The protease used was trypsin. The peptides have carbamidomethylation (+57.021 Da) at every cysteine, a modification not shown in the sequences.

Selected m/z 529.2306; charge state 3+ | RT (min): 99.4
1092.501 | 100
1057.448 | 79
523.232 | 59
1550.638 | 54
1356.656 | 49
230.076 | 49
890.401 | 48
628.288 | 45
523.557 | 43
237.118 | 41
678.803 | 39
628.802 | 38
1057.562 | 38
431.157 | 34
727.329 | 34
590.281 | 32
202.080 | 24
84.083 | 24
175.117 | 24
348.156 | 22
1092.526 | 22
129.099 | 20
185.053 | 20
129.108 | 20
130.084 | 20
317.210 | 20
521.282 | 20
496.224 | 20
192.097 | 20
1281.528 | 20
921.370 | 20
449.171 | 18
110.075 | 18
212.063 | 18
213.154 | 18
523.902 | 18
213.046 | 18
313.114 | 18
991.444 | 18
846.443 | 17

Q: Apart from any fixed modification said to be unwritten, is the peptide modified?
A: No, nothing to report.

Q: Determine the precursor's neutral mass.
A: Neutral mass: 1584.670 Da; formula: (m/z − 1.00728) × 3.

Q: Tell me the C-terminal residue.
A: Lysine, symbol K.

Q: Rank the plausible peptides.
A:
- DNTYTTYHNNTNK - very strong, 99%

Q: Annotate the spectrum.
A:
y1-NH3: 130.084
a2: 202.080
b2-H2O: 212.063
b2-NH3: 213.046
b2: 230.076
b3-H2O: 313.114
y8++: 496.224
precursor-H2O+++: 523.232
precursor-NH3+++: 523.557
y5: 590.281
y10++: 628.288
y11++: 678.803
y12-NH3++: 727.329
y7: 890.401
y8: 991.444
y9: 1092.501

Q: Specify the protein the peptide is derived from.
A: RepB family plasmid replication initiator protein (EC574_08035, A0A438ZCR0, Helicobacter pylori), residues 98 to 110; the same sequence is also encoded elsewhere (other genes: 2).

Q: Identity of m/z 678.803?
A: Identity of m/z 678.803: y11++ - the last 11 residues (TYTTYHNNTNK), charge 2+.